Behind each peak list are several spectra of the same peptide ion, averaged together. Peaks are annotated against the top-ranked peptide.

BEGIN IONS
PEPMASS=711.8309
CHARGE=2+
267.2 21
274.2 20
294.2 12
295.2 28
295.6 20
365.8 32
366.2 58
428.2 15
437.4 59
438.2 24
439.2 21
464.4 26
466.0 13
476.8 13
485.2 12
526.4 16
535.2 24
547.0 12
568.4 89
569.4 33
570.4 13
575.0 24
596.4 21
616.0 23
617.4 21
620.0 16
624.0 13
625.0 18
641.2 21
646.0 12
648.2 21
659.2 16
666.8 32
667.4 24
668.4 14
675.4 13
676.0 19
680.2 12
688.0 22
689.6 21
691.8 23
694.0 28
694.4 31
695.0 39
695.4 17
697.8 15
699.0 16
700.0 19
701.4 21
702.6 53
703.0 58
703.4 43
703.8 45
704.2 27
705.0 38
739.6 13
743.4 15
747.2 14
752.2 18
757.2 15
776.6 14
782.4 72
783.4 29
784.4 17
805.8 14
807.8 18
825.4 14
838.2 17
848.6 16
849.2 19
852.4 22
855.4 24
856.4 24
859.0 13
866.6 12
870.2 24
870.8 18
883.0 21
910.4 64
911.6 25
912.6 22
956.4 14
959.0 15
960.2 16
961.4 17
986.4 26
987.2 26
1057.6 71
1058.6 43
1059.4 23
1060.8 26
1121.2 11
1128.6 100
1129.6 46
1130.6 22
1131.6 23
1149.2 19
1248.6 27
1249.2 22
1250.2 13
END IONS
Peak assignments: 267.2 -> a2; 274.2 -> y2; 295.2 -> b2; 366.2 -> b3; 437.4 -> y3; 568.4 -> y4; 569.4 -> y4 isotope; 667.4 -> y5; 703.0 -> parent-H2O²⁺; 782.4 -> y6; 783.4 -> y6 isotope; 855.4 -> b7; 910.4 -> y7; 911.6 -> y7 isotope; 986.4 -> b8; 1057.6 -> y8; 1058.6 -> y8 isotope; 1128.6 -> y9; 1129.6 -> y9 isotope; 1248.6 -> b10
Matches: {"MYAFQDVMYVR": "confident, 99%"}
Modifications: none
Monoisotopic mass: 1421.6472 Da
Order taken from the database: M1-Y2

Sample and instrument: Source species: Danio rerio. Note that fragmentation was by CID. Expect fragment mass errors of up to 0.5 m/z.